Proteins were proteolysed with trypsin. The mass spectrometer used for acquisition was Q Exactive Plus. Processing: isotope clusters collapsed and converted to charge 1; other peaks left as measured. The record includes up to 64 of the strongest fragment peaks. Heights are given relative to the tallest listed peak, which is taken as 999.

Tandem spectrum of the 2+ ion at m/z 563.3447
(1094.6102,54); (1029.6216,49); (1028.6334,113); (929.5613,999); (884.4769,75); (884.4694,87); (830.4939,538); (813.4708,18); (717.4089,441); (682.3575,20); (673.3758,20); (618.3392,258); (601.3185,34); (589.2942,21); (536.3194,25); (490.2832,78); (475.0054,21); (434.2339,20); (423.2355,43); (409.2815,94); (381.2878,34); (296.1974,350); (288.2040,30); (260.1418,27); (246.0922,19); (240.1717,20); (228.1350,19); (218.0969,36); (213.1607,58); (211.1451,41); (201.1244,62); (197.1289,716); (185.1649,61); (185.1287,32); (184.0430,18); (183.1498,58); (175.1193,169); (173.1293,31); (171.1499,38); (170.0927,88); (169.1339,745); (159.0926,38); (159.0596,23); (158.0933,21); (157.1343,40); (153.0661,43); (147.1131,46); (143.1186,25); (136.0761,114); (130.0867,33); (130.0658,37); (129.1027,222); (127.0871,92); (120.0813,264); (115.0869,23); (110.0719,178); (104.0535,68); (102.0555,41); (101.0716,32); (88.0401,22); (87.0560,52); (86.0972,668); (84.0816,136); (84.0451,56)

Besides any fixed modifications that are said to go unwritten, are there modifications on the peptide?
No, there is none to report.

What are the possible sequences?
PVVLVQAMLR
Assignment confidence: 99%

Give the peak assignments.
[(929.5613, "y8"), (169.1339, "a2"), (197.1289, "b2"), (86.0972, "immonium L/I"), (830.4939, "y7"), (717.4089, "y6"), (296.1974, "b3"), (618.3392, "y5"), (175.1193, "y1"), (1028.6334, "y9"), (409.2815, "b4"), (490.2832, "y4"), (104.0535, "immonium M"), (185.1649, "VL-CO internal"), (213.1607, "VL internal"), (84.0451, "immonium Q-NH3"), (601.3185, "y5-NH3"), (381.2878, "a4"), (101.0716, "immonium Q"), (288.2040, "y2"), (158.0933, "y1-NH3"), (228.1350, "VQ internal"), (813.4708, "y7-NH3")]

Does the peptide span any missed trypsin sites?
No, none.

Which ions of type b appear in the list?
b2, b3 and b4.

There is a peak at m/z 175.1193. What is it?
mz=175.1193; ion=y1; description=the last residue (R), charge 1+